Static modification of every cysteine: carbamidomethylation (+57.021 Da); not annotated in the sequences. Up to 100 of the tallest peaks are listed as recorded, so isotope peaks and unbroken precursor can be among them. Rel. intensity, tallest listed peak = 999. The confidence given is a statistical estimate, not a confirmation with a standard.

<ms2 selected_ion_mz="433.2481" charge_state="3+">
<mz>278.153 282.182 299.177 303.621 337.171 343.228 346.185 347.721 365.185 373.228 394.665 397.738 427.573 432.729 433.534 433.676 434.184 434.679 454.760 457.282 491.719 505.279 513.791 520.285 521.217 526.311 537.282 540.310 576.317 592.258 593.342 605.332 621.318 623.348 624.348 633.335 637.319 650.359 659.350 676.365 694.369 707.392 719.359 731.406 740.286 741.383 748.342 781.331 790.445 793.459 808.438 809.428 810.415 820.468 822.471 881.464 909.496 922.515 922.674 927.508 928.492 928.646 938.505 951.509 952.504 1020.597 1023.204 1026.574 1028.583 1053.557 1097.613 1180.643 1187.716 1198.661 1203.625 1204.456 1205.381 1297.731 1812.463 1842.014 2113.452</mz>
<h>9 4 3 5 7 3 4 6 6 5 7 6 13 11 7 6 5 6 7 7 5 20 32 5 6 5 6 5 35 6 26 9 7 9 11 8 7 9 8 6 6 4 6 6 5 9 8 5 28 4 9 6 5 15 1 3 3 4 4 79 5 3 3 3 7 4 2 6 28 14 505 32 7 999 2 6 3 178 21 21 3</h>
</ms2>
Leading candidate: VTAVHK[hydroxyisobutyryl]ANIMK
Confidence: 90%
Could also be: none close
Molecular formula: C57H100N16O16S
Theoretical neutral mass: 1296.7224 Da
Precursor error: +0.1 ppm
Matched intensity: 81%
Backbone bonds with an ion: 8 of 10
Precursor neutral mass: 1296.722 Da
Stretches of unproven order: N8-I9, M10-K11
Annotated peaks:
| m/z | ion |
|---|---|
| 278.153 | y2 |
| 505.279 | y4 |
| 576.317 | y5 |
| 790.445 | y6 |
| 927.508 | y7 |
| 1026.574 | y8 |
| 513.791 | y8^2 |
| 1097.613 | y9 |
| 1198.661 | y10 |
| 793.459 | b7 |
| 373.228 | y3-H2O |
| 1180.643 | y10-H2O |
| 427.573 | p-NH3^3 |
| 1297.731 | p |

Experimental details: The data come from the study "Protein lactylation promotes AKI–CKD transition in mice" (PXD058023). The material is from Mus musculus. Proteolysis: trypsin. For these measurements the instrument was timsTOF Pro. Processing: isotope clusters collapsed and converted to charge 1; other peaks left as measured.